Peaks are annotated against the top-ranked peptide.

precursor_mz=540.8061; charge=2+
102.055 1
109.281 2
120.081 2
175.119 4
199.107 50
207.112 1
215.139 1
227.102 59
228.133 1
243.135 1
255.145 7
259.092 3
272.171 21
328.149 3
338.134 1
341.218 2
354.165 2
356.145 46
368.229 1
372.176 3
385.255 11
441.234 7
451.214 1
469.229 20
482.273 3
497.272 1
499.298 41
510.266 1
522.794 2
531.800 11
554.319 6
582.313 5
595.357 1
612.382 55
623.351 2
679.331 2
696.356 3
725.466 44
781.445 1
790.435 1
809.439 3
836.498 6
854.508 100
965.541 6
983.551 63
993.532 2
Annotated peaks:
175.119,y1
272.171,y2
385.255,y3
499.298,y4
612.382,y5
725.466,y6
854.508,y7
983.551,y8
227.102,b2
356.145,b3
469.229,b4
582.313,b5
696.356,b6
809.439,b7
255.145,y2-NH3
368.229,y3-NH3
482.273,y4-NH3
595.357,y5-NH3
836.498,y7-H2O
965.541,y8-H2O
338.134,b3-H2O
451.214,b4-H2O
679.331,b6-NH3
199.107,a2
328.149,a3
441.234,a4
554.319,a5
781.445,a7
531.800,precursor-H2O++
215.139,internal EL-CO
228.133,internal LN
243.135,internal EL
259.092,internal EE
341.218,internal LLN
354.165,internal EEL-H2O
372.176,internal EEL
102.055,imm E
Best match: PEELLNLPR
Assignment confidence: near certain
Modifications: none; Molecular formula: C48H81N13O15; Precursor mass error: +0.1 ppm; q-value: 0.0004; Stretches of unproven order: none

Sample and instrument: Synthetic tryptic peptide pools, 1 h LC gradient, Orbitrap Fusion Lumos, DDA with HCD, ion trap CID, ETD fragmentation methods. Conditions of this sample: run type: standard; material: synthetic tryptic peptide pool. Fragmentation was done with HCD. The sample consists of synthetic peptides.